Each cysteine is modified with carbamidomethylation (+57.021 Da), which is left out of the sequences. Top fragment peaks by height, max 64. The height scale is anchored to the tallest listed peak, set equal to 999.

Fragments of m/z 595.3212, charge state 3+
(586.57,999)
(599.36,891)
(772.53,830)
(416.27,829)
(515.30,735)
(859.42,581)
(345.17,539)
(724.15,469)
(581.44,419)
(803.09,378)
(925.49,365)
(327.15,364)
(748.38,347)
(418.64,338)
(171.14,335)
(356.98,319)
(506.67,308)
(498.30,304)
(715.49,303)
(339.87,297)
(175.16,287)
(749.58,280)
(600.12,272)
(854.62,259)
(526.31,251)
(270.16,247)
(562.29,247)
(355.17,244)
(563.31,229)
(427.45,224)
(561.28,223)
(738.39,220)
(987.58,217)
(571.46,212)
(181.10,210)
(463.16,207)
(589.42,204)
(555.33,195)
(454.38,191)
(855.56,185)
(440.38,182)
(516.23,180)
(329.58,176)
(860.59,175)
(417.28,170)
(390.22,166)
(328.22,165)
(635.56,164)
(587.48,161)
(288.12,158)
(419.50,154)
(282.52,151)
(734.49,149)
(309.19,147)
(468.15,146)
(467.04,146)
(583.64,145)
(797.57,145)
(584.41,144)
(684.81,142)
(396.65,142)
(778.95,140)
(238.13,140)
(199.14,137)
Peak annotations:
175.16  y1
288.12  y2
345.17  y3
416.27  y4
515.30  y5
586.57  y6
715.49  y7
772.53  y8
859.42  y9
987.58  y11
498.30  b4
599.36  b5
797.57  b7
854.62  b8
925.49  b9
463.16  b9 2+
506.67  b10 2+
635.56  b13 2+
684.81  b14 2+
327.15  y3-H2O
581.44  b5-H2O
454.38  b9-H2O 2+
270.16  b2 or y2-H2O
589.42  prec-H2O 3+
417.28  y4 iso1
516.23  y5 iso1
587.48  y6 iso1
860.59  y9 iso1
Proposed peptide: RLPMTPTGASGEAVAGLR - 99%
Modified residues: none
Elemental formula: C75H130N24O24S
Calculated mass: 1782.9411 Da
Observed mass: 1782.942 Da
Order not shown by the fragments: R1-M4, P6-T7

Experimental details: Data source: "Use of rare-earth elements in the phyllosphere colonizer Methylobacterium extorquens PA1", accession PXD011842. Biological source: Methylorubrum extorquens PA1. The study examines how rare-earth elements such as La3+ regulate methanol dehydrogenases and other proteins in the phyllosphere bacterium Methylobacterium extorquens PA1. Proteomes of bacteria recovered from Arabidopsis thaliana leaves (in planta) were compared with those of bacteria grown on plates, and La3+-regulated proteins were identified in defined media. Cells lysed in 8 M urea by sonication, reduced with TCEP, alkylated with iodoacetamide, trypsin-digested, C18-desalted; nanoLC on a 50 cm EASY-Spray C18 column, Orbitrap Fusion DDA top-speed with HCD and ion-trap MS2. Conditions of this sample: strain: PA1; material: bacterial cells. Cleaved with trypsin. Instrument used: Orbitrap Fusion. Fragmentation used: HCD. Low-resolution MS/MS; allow 0.5 m/z on fragment masses.